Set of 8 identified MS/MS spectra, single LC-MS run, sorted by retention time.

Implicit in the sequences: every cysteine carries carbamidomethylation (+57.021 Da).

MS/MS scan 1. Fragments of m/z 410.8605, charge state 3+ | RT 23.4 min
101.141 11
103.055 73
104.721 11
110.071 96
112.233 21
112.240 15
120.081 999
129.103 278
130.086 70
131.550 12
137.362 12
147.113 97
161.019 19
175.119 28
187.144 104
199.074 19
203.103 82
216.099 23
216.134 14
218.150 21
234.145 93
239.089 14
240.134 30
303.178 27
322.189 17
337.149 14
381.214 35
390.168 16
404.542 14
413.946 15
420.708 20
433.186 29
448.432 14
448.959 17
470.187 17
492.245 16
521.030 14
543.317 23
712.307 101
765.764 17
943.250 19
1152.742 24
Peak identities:
mz,ion
120.081,immonium F
129.103,y1-H2O
147.113,y1
234.145,y2
130.086,y1-NH3
381.214,y3
420.708,y7++
492.245,y4-H2O
216.134,y2-H2O
Call: FNEKDSEFSK
Reliability: 99%
Mods: none

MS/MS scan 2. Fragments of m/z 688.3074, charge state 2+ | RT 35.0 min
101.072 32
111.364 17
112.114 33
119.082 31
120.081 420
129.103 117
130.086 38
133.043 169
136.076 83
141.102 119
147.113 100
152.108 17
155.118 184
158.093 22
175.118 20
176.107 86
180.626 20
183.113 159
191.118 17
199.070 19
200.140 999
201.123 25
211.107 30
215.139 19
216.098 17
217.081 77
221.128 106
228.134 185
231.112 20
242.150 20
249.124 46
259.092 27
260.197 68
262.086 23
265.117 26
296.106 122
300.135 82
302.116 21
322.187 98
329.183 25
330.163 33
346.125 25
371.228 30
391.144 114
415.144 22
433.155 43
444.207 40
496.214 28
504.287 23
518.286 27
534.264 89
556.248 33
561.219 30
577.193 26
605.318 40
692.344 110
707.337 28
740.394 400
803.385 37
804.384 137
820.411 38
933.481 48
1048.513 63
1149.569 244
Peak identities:
mz,ion
120.081,immonium F
740.394,y8-CH4SO
133.043,immonium C(cam)
804.384,y8
129.103,y1-H2O
391.144,b3-H2O
221.128,a2
147.113,y1
136.076,immonium Y
260.197,y2
249.124,b2
130.086,y1-NH3
371.228,y3-H2O
707.337,y7
262.086,int. GM[+15.9949]G
302.116,int. PGM[+15.9949]
231.112,b2-H2O
Call: FTCYPGM[+15.9949]GGELK
Reliability: 90%
Mods: oxidation on M7
Probably mixed in: NITDIQSSEEIK, charge 2, m/z 688.85; its peaks: b2 228.134, b3 329.183, b4 444.207, y6 692.344, y8 933.481, y9 1048.513, y10 1149.569

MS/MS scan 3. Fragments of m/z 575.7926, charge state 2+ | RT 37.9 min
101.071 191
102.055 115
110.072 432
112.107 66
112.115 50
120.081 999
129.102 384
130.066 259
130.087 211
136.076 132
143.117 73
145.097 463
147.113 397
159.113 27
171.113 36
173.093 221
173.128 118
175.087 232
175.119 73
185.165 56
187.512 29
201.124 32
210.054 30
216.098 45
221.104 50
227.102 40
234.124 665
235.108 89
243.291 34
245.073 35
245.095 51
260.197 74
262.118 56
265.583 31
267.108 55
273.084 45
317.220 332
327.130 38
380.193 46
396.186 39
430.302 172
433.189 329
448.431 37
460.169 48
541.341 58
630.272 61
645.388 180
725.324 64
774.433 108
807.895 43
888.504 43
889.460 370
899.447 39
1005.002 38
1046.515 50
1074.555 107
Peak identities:
mz,ion
120.081,immonium F
234.124,a2
147.113,y1
129.102,y1-H2O
889.460,y8
317.220,y3
130.087,y1-NH3
101.071,immonium Q
645.388,y6
430.302,y4
102.055,immonium E
774.433,y7
260.197,y2
143.117,int. IG-CO
541.341,y5-NH3
262.118,b2
245.095,b2-NH3
460.169,int. DESQ
216.098,int. SQ
171.113,int. IG
Call: NFDESQIGIK
Reliability: 99%
Mods: none

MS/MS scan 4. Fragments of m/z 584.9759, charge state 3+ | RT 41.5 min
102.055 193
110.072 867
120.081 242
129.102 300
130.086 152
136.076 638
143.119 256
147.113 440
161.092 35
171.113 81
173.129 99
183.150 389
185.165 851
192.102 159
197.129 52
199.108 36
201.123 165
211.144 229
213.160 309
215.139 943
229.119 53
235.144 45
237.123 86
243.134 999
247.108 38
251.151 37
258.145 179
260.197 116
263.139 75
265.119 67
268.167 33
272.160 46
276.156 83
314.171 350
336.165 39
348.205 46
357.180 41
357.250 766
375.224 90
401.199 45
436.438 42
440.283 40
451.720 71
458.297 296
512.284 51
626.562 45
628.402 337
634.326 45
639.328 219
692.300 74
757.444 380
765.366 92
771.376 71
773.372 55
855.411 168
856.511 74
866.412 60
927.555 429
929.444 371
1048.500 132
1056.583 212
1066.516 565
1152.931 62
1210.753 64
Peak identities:
mz,ion
110.072,immonium H
185.165,a2
136.076,immonium Y
1066.516,y10
147.113,y1
929.444,y9
213.160,b2
129.102,y1-H2O
102.055,immonium E
258.145,y2-H2O
855.411,y8-NH3
130.086,y1-NH3
1048.500,y10-H2O
375.224,y3
276.156,y2
771.376,y7
512.284,y4
348.205,int. PLH
Call: IVYTPLHGTGAMHVEK
Reliability: 99%
Mods: none
Probably mixed in: IEAVEGITPIK, charge 2, m/z 585.34; its peaks: b2 243.134, y2 260.197, b3 314.171, y3 357.250, y4 458.297, y6 628.402, y7 757.444, y8 856.511, y9 927.555

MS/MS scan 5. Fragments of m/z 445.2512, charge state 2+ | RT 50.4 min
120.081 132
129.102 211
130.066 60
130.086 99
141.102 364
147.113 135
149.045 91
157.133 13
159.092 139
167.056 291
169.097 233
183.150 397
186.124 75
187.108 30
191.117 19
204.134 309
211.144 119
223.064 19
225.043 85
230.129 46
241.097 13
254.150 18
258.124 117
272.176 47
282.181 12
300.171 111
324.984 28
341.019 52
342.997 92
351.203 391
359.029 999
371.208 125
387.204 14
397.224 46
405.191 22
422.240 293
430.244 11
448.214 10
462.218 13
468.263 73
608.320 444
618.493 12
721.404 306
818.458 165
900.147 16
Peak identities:
mz,ion
608.320,y5
183.150,int. PL-CO
351.203,y3
141.102,a2
204.134,y2
721.404,y6
422.240,y4
169.097,b2
129.102,y1-H2O
818.458,y7
159.092,immonium W
147.113,y1
120.081,immonium F
371.208,int. LWA
211.144,int. PL
258.124,int. WA
300.171,int. LW
130.086,y1-NH3
186.124,y2-H2O
468.263,b4
272.176,int. LW-CO
230.129,int. WA-CO
397.224,int. PLW
187.108,y2-NH3
405.191,int. WAF
282.181,b3
Call: APLWAFGK
Reliability: 99%
Mods: none

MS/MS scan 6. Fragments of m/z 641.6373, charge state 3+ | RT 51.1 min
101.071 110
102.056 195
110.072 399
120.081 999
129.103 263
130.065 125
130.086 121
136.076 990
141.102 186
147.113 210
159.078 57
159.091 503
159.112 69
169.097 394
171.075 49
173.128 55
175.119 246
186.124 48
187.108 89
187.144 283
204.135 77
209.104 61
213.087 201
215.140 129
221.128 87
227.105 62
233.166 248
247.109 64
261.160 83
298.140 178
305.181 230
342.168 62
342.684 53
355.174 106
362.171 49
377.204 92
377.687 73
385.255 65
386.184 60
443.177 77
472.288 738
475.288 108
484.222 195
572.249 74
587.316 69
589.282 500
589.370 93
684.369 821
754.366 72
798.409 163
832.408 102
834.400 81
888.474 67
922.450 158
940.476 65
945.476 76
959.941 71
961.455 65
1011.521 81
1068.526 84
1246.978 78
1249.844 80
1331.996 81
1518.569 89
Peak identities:
mz,ion
136.076,immonium Y
684.369,y6
472.288,y4
159.091,immonium W
169.097,b2-H2O
175.119,y1
484.222,int. PAWE
102.056,immonium E
298.140,b3-H2O
798.409,y7
355.174,int. PAW
187.108,b2
587.316,y5
159.112,a2
385.255,y3
342.684,y6++
Call: VSEYPAWEYNPDSPIR
Reliability: 99%
Mods: none

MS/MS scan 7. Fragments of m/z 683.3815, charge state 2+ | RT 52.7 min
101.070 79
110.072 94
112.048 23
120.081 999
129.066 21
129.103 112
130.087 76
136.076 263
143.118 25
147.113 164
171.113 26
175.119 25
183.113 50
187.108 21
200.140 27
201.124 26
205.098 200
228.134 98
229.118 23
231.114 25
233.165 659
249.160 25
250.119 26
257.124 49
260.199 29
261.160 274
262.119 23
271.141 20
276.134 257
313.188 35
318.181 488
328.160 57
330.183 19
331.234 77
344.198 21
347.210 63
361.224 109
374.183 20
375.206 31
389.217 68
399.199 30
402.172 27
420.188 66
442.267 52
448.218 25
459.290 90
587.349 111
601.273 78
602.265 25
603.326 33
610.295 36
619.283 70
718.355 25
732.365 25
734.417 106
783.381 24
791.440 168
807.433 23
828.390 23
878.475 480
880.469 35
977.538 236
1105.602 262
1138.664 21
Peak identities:
mz,ion
120.081,immonium F
233.165,a2
318.181,b3
878.475,y9
261.160,b2
1105.602,y12
276.134,int. FGA
977.538,y10
205.098,int. FG
791.440,y8
147.113,y1
129.103,y1-H2O
587.349,y6
361.224,a4
734.417,y7
228.134,int. GAV
459.290,y4
101.070,immonium Q
331.234,y3
130.087,y1-NH3
389.217,b4
328.160,int. GAQA
442.267,y4-NH3
257.124,int. GAQ
313.188,int. QAI
375.206,int. FGAV
260.199,y2
171.113,int. AV
143.118,int. AV-CO
262.119,int. GFG
187.108,int. VS
129.066,int. GA
271.141,int. AQA
Call: LFGAVSGFGAQAIK
Reliability: 99%
Mods: none

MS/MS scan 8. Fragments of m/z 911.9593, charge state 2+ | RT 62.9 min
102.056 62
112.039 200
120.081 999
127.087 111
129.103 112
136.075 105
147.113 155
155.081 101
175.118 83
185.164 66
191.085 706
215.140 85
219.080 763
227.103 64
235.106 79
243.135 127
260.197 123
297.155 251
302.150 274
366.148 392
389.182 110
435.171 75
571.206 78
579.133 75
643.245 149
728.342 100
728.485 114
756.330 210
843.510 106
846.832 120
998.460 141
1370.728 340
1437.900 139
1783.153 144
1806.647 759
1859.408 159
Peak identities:
mz,ion
120.081,immonium F
219.080,b2
191.085,a2
366.148,b3
1370.728,y12
302.150,b3-CH4SO
297.155,int. PAQ
147.113,y1
643.245,int. PAQCAD
243.135,int. IE
260.197,y2
728.485,y6
129.103,y1-H2O
389.182,b4-CH4SO
843.510,y7
155.081,b2-CH4SO
215.140,int. IE-CO
235.106,int. FS
435.171,b4-H2O
102.056,immonium E
Call: M[+15.9949]AFSPAQCADIIEILK
Reliability: 90%
Mods: oxidation on M1

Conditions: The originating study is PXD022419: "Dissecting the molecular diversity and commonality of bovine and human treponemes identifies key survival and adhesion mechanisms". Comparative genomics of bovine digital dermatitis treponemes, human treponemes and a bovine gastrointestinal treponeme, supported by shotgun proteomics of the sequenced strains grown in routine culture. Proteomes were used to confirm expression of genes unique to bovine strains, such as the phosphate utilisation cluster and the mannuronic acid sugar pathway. Experimental condition: organism: Treponema pedis; material: cell pellet. Proteins were proteolysed with trypsin. The instrument in this experiment was Q Exactive.